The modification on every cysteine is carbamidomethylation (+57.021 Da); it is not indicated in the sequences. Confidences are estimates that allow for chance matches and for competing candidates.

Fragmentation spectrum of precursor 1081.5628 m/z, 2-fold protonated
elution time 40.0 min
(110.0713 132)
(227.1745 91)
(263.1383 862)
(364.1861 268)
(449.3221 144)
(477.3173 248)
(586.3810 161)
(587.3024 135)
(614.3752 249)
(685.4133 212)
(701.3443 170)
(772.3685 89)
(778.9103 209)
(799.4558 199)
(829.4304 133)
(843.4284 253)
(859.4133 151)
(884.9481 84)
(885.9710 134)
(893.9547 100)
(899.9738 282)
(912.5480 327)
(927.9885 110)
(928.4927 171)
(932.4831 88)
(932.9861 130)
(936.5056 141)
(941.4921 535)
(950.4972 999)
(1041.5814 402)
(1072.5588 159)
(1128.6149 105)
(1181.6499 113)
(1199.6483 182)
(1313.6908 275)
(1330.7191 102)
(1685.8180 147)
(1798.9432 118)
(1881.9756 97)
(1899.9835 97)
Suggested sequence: LLLHHANIESANKDELTPF
Probability: 99%
Other possibilities: n/a
Modified residues: none
Calculated monoisotopic mass: 2161.1168 Da
Error: -2.6 ppm
Cleavages seen: 13 of 18
Protein: Putative ankyrin repeat domain-containing protein 26-like protein (ANKRD26P1, Q6NSI1)
Taxon: Homo sapiens
Observed mass: 2161.111 Da
Order taken from the database: L3-H4, I8-E9, K13-D14, P18-F19
Explained peaks: imm(H) at 110.0713, b2 at 227.1745, y2 at 263.1383, y3 at 364.1861, a4 at 449.3221, b4 at 477.3173, a5 at 586.3810, b5 at 614.3752, b6 at 685.4133, b14(2+) at 778.9103, b7 at 799.4558, b15(2+) at 843.4284, b16(2+) at 899.9738, b17-H2O(2+) at 941.4921, b17(2+) at 950.4972, b9 at 1041.5814, parent-H2O(2+) at 1072.5588, b10 at 1128.6149, b11-H2O at 1181.6499, b11 at 1199.6483, b12 at 1313.6908, y15 at 1685.8180, b16 at 1798.9432, b17-H2O at 1881.9756, b17 at 1899.9835

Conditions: The biological source of the sample is Homo sapiens. Peptides were fragmented with HCD.